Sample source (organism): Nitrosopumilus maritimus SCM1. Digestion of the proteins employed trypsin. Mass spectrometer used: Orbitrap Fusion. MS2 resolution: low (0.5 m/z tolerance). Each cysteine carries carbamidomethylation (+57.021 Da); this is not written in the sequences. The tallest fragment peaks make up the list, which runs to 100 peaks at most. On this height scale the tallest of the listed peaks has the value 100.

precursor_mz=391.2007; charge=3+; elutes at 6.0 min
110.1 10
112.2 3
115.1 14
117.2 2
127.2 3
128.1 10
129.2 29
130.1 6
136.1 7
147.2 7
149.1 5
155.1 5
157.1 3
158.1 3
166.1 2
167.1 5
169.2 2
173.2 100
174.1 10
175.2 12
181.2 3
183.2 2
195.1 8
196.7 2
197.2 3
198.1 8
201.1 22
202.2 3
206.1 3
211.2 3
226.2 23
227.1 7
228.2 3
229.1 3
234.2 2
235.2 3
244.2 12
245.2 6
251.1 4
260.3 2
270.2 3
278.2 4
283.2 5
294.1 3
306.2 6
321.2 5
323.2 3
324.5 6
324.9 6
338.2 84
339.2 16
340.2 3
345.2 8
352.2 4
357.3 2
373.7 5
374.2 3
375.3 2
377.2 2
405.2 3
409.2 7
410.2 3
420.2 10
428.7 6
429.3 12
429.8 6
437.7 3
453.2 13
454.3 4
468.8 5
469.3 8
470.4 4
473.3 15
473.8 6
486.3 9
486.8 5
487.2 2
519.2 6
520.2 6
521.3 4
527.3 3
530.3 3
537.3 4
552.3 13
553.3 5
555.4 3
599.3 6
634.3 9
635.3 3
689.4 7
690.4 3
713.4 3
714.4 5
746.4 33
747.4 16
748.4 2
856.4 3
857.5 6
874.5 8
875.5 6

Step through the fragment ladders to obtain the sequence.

Precursor (3+) at m/z 391.2007: neutral mass 1170.580 Da.

Series: y; read from: C-terminus; start: water plus a proton (19.018):
y1 175.2: +156.2 = R
y2 338.2: +163.0 = Y
y3 453.2: +115.0 = D
y4 552.3: +99.1 = V
y5 689.4: +137.1 = H
y6 746.4: +57.0 = G
y7 874.5: +128.1 = K/Q
Gap between the last y ion and the whole peptide (MH+): 297.1 = a gap that fits C(+57.02) + H (order open)

Putting the steps together: [gap 297.1](K/Q)GHVDYR. This is not a full sequence.

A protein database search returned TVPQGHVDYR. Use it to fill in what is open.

297.1: TVP, 297.169 by calculation
Peptide mass: 1170.578 Da (calculated).

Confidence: 0.99
Marked peaks:
* 110.1 = imm. H
* 136.1 = imm. Y
* 173.2 = a2
* 175.2 = y1
* 183.2 = b2-H2O
* 201.1 = b2
* 270.2 = a3
* 338.2 = y2
* 345.2 = y5²⁺
* 453.2 = y3
* 454.3 = y3 13C
* 486.3 = y8²⁺
* 552.3 = y4
* 553.3 = y4 13C
* 689.4 = y5
* 690.4 = y5 13C
* 746.4 = y6
* 747.4 = y6 13C
* 874.5 = y7